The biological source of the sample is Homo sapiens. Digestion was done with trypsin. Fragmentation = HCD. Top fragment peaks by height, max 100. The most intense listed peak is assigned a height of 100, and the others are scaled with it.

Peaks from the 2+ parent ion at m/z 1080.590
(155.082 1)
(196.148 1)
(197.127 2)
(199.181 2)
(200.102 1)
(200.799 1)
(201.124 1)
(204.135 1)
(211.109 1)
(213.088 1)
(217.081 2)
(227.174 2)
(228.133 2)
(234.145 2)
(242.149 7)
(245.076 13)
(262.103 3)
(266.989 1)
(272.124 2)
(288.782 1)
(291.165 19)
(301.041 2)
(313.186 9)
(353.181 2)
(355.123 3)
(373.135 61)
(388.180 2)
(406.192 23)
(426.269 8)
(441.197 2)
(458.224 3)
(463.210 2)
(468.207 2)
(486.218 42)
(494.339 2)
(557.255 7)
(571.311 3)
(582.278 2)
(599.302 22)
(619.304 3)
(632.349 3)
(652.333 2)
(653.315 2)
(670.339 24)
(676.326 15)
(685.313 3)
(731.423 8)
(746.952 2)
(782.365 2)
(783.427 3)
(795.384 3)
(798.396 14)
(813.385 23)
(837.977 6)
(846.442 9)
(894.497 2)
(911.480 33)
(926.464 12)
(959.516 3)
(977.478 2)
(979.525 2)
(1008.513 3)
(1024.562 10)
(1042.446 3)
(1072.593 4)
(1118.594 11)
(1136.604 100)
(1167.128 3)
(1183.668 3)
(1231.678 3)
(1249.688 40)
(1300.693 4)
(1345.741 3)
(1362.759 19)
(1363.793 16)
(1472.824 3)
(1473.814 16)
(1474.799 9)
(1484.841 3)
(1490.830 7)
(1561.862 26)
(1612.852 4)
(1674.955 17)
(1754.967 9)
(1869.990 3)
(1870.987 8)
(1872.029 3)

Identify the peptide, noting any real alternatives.
1. DEQILAQLLPLLHGNVN[Deamidated]GSK [0.99]

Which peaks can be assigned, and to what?
y11 at 1136.60 | b3 at 373.14 | b4 at 486.22 | y12 at 1249.69 | b8 at 911.48 | y15 at 1561.86 | b6 at 670.34 | y8 at 813.39 | y4 at 406.19 | b5 at 599.30 | y13 at 1362.76 | y3 at 291.17 | y16 at 1674.96 | y14-NH3 at 1473.81 | y7 at 676.33 | b7 at 798.40 | b2 at 245.08 | y9 at 926.46 | y11-H2O at 1118.59 | b9 at 1024.56 | b16 at 1754.97 | internal LAQ at 313.19 | internal QILA at 426.27 | internal QI at 242.15 | y14 at 1490.83 | y16++ at 837.98 | y12-H2O at 1231.68 | y6 at 619.30 | y14-H2O at 1472.82 | internal PLLHGN at 632.35 | b13 at 1484.84 | b17 at 1869.99 | y13-NH3 at 1345.74 | a5 at 571.31 | b3-H2O at 355.12 | a4 at 458.22 | a2 at 217.08 | b6-H2O at 652.33 | y4-H2O at 388.18 | b5-NH3 at 582.28 | b6-NH3 at 653.32 | internal IL at 227.17 | b4-H2O at 468.21 | y2 at 234.15 | internal VN[Deamidated]G at 272.12 | internal IL-CO at 199.18 | internal AQ at 200.10

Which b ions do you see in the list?
b2, b3, b4, b5, b6, b7, b8, b9, b13, b16 and b17.

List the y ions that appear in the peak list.
y2, y3, y4, y6, y7, y8, y9, y11, y12, y13, y14, y15 and y16.

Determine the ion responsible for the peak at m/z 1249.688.
m/z 1249.688 corresponds to y12, i.e. the last 12 residues (LPLLHGNVNGSK), charge 1+.